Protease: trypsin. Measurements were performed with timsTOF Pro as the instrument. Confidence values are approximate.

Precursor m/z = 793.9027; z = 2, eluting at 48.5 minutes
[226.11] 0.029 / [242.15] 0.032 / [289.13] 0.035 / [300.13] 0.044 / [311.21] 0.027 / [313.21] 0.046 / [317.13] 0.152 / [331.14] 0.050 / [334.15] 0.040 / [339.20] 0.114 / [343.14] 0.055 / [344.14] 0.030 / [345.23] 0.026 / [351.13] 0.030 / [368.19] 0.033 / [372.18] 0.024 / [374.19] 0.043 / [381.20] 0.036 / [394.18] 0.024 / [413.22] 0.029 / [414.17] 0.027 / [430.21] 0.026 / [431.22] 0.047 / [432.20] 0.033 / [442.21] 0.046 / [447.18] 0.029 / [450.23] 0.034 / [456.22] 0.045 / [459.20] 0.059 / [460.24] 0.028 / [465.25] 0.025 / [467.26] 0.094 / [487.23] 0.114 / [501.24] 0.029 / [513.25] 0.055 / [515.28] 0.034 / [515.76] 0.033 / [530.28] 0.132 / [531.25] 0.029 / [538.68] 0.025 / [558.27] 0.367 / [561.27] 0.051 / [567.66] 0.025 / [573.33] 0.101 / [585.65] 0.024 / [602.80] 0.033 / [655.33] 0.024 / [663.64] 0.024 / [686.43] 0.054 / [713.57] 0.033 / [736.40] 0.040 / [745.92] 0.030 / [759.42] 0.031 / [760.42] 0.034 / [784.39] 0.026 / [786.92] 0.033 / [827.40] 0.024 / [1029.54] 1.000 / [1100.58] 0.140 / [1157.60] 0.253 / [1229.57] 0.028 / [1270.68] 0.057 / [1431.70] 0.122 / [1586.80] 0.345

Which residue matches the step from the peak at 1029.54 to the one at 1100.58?
Delta = 71.04; match: alanine (A) (residue mass 71.04).

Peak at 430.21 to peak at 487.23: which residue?
The step is 57.02; glycine (G) has residue mass 57.02 and matches it.

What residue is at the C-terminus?
Arginine, written R.

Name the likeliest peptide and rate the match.
VGC[+57.0215]LGAPDMIDVIAR
Certainty: very strong, 99%

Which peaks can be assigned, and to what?
- y9, 1029.54
- b6, 558.27
- precursor, 1586.80
- y11, 1157.60
- b3, 317.13
- y10, 1100.58
- a6, 530.28
- LGAP internal, 339.20
- b5, 487.23
- y5, 573.33
- y12, 1270.68
- y6, 686.43
- a3, 289.13
- y9^2+, 515.28
- b4, 430.21
- b7, 655.33

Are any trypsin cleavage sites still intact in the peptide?
There are none.

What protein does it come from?
Acetylornithine deacetylase (CCNA_03746, A0A0H3CFT4), residues 144 to 158.

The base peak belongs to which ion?
Peak m/z 1029.54 -> y9: the last 9 residues (PDMIDVIAR), charge 1+.

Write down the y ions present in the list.
y5, y6, y9, y10, y11 and y12.